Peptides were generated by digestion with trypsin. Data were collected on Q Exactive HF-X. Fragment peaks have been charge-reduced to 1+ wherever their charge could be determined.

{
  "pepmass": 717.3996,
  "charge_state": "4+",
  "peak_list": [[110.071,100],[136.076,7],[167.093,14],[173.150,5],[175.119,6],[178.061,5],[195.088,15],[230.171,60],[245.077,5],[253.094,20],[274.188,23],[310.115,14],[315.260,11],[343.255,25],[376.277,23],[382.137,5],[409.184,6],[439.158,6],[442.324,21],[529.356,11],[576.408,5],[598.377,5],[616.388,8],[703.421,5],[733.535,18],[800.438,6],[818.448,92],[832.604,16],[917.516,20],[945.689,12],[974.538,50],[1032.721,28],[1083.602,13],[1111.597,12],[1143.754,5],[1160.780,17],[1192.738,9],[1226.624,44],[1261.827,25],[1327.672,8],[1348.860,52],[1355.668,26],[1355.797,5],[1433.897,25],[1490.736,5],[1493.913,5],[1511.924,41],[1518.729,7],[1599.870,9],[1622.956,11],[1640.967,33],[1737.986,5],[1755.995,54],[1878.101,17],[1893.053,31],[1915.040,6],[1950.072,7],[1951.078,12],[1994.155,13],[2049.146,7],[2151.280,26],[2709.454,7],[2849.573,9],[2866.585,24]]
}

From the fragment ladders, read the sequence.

A precursor at m/z 717.3996 with charge 4+ means a neutral mass of 2865.569 Da.

y fragments, read from the C-terminus, starting with one water and one proton (19.018):
y1 376.277: +357.259 = K(+229.16)
y2 733.535: +357.258 = K(+229.16)
y3 832.604: +99.069 = V
y4 945.689: +113.085 = L/I
y5 1032.721: +87.032 = S
y6 1160.780: +128.059 = Q
y7 1261.827: +101.047 = T
y8 1348.860: +87.033 = S
y9 1511.924: +163.064 = Y
y10 1640.967: +129.043 = E
y11 1755.995: +115.028 = D
y12 1893.053: +137.058 = H
y13 1950.072: +57.019 = G
y14 2049.146: +99.074 = V
Subtract the last y ion from the whole peptide (MH+): 817.43 = a gap, left open

b ladder (N-terminus first), start = proton (1.007):
b1 343.255: +342.248 = L/I with the terminal +229.16
b2 442.324: +99.069 = V
b3 529.356: +87.032 = S
b4 616.388: +87.032 = S
b5 703.421: +87.033 = S
b6 818.448: +115.027 = D
b7 917.516: +99.068 = V
b8 974.538: +57.022 = G
b9 1111.597: +137.059 = H
b10 1226.624: +115.027 = D
b11 1355.668: +129.044 = E
b12 1518.729: +163.061 = Y

Matched peptide: (tmt)-IVSSSDVGHDEYSTQSLVK(tmt)K(tmt). Calculated mass: 2865.569 Da. The ladders do not distinguish L from I.

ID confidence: 99%
Assignments: 376.277 = y_1 | 733.535 = y_2 | 832.604 = y_3 | 945.689 = y_4 | 1032.721 = y_5 | 1160.780 = y_6 | 1261.827 = y_7 | 1348.860 = y_8 | 1511.924 = y_9 | 1640.967 = y_10 | 1755.995 = y_11 | 1893.053 = y_12 | 1950.072 = y_13 | 2049.146 = y_14 | 343.255 = b_1 | 442.324 = b_2 | 529.356 = b_3 | 616.388 = b_4 | 703.421 = b_5 | 818.448 = b_6 | 917.516 = b_7 | 974.538 = b_8 | 1111.597 = b_9 | 1226.624 = b_10 | 1355.668 = b_11 | 1518.729 = b_12 | 1143.754 = y_6-NH3 | 1493.913 = y_9-H2O | 1622.956 = y_10-H2O | 1737.986 = y_11-H2O | 598.377 = b_4-H2O | 800.438 = b_6-H2O | 315.260 = a_1 | 1083.602 = a_9 | 1327.672 = a_11 | 1490.736 = a_12 | 2866.585 = precursor | 167.093 = int GH-CO | 195.088 = int GH | 245.077 = int DE | 253.094 = int HD | 310.115 = int GHD | 382.137 = int HDE | 409.184 = int DVGH | 439.158 = int GHDE | 110.071 = immonium H | 136.076 = immonium Y | 230.171 = tag ion | 1951.078 = y_13 isotope